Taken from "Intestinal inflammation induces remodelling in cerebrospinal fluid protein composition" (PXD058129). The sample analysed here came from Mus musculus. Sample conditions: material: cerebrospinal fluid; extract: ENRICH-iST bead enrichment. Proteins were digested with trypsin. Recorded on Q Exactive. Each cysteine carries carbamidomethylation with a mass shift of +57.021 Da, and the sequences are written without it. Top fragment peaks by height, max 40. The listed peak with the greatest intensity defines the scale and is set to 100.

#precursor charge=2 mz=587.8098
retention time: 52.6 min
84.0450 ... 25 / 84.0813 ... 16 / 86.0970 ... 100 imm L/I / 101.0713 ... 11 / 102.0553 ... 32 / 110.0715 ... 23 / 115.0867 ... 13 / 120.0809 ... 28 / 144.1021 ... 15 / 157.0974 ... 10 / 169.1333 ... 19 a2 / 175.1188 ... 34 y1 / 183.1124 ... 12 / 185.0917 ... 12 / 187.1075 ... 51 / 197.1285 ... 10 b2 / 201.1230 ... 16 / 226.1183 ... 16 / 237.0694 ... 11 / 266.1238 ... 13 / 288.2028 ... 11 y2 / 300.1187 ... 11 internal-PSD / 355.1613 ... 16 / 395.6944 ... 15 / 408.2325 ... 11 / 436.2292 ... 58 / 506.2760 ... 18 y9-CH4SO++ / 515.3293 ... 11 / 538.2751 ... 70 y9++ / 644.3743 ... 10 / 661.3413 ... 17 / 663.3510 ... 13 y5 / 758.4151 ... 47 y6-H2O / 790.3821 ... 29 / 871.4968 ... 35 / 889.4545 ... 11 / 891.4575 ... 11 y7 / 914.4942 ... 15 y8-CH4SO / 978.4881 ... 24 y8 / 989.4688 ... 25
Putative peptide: VPSDLDM[Oxidation]LLR - firm
Molecular formula: C50H87N13O17S
Error: -1.1 ppm
Explained intensity: 41%
Cleavages seen: 6 of 9
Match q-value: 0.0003
Protein match: Phospholipid transfer protein (Pltp, P55065)
Taxon: Mus musculus
Likely also present: HQGLPQEVLNENLLR [z=3] - 266.1238 b2, 436.2292 b4, 515.3293 y4, 644.3743 y5, 661.3413 b6, 790.3821 b7, 871.4968 y7, 889.4545 b8